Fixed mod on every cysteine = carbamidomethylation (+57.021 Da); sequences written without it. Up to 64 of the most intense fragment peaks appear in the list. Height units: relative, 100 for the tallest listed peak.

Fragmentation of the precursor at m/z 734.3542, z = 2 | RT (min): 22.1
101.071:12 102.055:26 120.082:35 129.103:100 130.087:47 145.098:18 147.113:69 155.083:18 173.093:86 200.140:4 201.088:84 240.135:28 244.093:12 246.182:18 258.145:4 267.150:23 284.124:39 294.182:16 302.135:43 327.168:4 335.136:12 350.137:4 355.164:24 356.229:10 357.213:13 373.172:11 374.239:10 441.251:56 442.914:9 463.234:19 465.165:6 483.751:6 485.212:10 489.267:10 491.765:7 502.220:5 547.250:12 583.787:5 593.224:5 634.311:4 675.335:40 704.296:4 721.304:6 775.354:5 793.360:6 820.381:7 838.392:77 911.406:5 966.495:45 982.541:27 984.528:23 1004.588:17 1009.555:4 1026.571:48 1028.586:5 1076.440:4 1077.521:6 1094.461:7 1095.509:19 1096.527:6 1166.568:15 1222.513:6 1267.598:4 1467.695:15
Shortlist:
1) AETAEKYGEDQVK [confident, 99%]
Elemental formula: C62H98N16O25
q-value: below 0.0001
From protein: 2,3-bisphosphoglycerate-dependent phosphoglycerate mutase (gpmA, A0A0B7GTS8)
Position in protein: 98-110
Peak identities:
ion	m/z
y1-H2O	129.103
a2	173.093
b2	201.088
y7	838.392
y1	147.113
y1-NH3	130.087
y8	966.495
b3	302.135
y6	675.335
b3-H2O	284.124
internal-EK-H2O	240.135
immonium E	102.055
b4-H2O	355.164
y2	246.182
y10	1166.568
precursor	1467.695
y3-NH3	357.213
immonium Q	101.071
internal-DQ	244.093
b4	373.172
y4	489.267
y3	374.239
y3-H2O	356.229
b10	1094.461
y7-H2O	820.381
b11	1222.513
b7	793.360
y9-H2O	1077.521
y8 2+	483.751
internal-YGED	465.165
b5	502.220
b7-H2O	775.354
y10 2+	583.787
y11	1267.598
y11 2+	634.311
b10-H2O	1076.440
internal-YGE	350.137
internal-EK	258.145

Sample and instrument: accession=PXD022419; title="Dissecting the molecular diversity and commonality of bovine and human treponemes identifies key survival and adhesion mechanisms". The sample: material: cell pellet. Digestion was done with trypsin. The mass spectrometer used for acquisition was Q Exactive.